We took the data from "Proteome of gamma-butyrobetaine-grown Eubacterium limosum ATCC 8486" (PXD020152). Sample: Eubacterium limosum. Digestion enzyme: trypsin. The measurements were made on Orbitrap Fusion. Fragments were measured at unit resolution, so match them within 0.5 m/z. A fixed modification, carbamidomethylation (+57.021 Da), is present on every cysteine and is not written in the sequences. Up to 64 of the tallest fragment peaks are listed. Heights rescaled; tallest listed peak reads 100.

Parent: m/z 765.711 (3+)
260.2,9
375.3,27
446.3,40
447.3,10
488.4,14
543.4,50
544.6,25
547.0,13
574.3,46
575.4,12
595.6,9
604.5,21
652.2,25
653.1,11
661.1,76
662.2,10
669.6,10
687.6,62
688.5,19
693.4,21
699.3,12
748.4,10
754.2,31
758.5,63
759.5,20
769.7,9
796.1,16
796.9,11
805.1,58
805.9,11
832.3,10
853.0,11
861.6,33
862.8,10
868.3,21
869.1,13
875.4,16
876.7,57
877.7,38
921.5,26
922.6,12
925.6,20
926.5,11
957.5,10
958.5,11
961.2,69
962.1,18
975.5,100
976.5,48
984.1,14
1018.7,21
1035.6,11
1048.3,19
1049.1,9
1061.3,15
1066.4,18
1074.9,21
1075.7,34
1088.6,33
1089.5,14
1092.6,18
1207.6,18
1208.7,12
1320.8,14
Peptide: SLQDVDM[+15.9949]AVIN[+0.9840]GNYALQADLK
Probability: 98%
Modified residues: oxidation on M7 and deamidation on N11 | Calculated monoisotopic mass: 2294.1100 Da | Matched intensity: 71% | Bond coverage: 15 of 20 | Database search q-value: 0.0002 | Observed mass: 2294.111 Da | Residues the ladder does not order: S1-L2, D4-V5, D6-V9
What each peak is: y2 260.2, y3 375.3, y4 446.3, y5 574.3, y6 687.6, y7 758.5, y8 921.5, y9 1035.6, y10 1092.6, y10 2+ 547.0, y11 1207.6, y11 2+ 604.5, y12 1320.8, y12 2+ 661.1, y16 2+ 876.7, y18 2+ 984.1, y19 2+ 1048.3, b5 543.4, b9 975.5, b10 1088.6, b15 2+ 805.1, b16 2+ 861.6, b17 2+ 925.6, b18 2+ 961.2, b19 2+ 1018.7, b20 2+ 1074.9, b9-H2O 957.5, b15-H2O 2+ 796.1, y4 M+1 447.3, y5 M+1 575.4, y6 M+1 688.5, y7 M+1 759.5, y8 M+1 922.6, b9 M+1 976.5, b10 M+1 1089.5, y11 M+1 1208.7